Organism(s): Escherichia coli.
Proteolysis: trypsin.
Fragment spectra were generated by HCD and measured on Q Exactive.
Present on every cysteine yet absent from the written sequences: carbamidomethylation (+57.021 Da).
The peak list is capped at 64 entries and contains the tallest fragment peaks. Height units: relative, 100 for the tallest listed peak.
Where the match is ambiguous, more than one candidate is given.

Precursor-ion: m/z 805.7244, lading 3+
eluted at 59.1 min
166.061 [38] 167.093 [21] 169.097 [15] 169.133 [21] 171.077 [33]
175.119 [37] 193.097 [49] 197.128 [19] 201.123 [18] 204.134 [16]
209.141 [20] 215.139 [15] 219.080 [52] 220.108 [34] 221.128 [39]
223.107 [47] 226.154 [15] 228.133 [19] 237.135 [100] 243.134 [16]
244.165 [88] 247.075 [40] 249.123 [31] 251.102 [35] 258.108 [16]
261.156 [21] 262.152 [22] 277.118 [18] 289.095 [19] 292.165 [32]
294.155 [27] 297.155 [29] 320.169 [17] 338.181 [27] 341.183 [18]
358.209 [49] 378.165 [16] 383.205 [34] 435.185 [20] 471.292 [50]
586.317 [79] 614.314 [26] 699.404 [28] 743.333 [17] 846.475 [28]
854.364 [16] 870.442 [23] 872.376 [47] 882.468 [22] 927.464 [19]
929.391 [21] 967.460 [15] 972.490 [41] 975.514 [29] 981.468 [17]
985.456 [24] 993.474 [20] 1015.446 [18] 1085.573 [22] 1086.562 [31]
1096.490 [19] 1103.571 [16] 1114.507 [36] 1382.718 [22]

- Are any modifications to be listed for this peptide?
  Negative.

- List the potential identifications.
  VHTFEEEIEFVQGLNHSTGKN - 0.99

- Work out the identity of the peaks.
  a2 = 209.141; b2 = 237.135; y2 = 261.156; b3-H2O = 320.169; b3 = 338.181; int TFE = 378.165; b6 = 743.333; b7-H2O = 854.364; y8 = 870.442; b7 = 872.376; y9 = 927.464; b8-H2O = 967.460; b8 = 985.456; b9-H2O = 1096.490; b9 = 1114.507

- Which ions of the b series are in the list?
  b2, b3, b6, b7, b8 and b9.